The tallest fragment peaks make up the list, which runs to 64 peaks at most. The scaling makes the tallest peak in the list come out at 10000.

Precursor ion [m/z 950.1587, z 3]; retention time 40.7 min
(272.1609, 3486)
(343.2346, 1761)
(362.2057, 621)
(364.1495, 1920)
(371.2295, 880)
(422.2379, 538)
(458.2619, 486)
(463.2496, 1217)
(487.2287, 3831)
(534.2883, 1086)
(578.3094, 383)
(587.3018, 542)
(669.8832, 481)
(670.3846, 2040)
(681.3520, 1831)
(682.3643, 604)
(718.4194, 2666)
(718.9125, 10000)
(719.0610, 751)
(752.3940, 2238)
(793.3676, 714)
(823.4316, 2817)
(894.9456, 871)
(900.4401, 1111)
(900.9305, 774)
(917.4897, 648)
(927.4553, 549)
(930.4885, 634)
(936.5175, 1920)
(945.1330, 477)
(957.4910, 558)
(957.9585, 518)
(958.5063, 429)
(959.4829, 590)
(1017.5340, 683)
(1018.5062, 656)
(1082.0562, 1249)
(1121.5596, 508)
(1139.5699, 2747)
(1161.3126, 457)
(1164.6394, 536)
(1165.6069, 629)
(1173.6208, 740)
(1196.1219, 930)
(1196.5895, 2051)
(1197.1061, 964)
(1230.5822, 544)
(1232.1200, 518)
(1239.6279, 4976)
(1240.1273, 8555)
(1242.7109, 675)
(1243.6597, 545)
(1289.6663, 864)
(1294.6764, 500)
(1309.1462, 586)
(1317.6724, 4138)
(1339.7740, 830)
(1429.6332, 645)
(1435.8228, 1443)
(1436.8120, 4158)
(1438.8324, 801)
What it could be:
  TLGVSLDETTRPADVEDILAAFATGTGK (near certain, 99%)
Modifications: none
Elemental formula: C123H202N32O45
Mass error: +1.4 ppm
Bond coverage: 17 of 27
Protein: Glycine dehydrogenase (decarboxylating) (gcvP, Q1D7X2)
Position in protein: 421-448
Species: Myxococcus xanthus
Measured neutral mass: 2847.454 Da
Residues the ladder does not order: T1-L2, T9-R11, P12-E16, G25-K28
Explained peaks: 362.21 = y4+, 463.25 = y5+, 534.29 = y6+, 681.35 = y7+, 752.39 = y8+, 823.43 = y9+, 936.52 = y10+, 1164.64 = y12+, 1017.53 = y20++, 1082.06 = y21++, 1139.57 = y22++, 1196.12 = y23++, 1239.63 = y24++, 1317.67 = y26++, 272.16 = b3+, 371.23 = b4+, 458.26 = b5+, 1173.62 = b11+, 587.30 = b11++, 900.44 = b17++, 958.51 = y19-NH3++, 1309.15 = y26-NH3++, 578.31 = b11-H2O++, 343.23 = a4+, 1240.13 = y24++ isotope

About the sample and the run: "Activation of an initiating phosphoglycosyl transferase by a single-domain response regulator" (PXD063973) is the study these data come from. Derived from Myxococcus xanthus DK 1622. Conditions of this sample: strain: DK1622 background; material: cells. Proteins were cut into peptides with trypsin. Instrument = Orbitrap Exploris 480; fragmentation = HCD.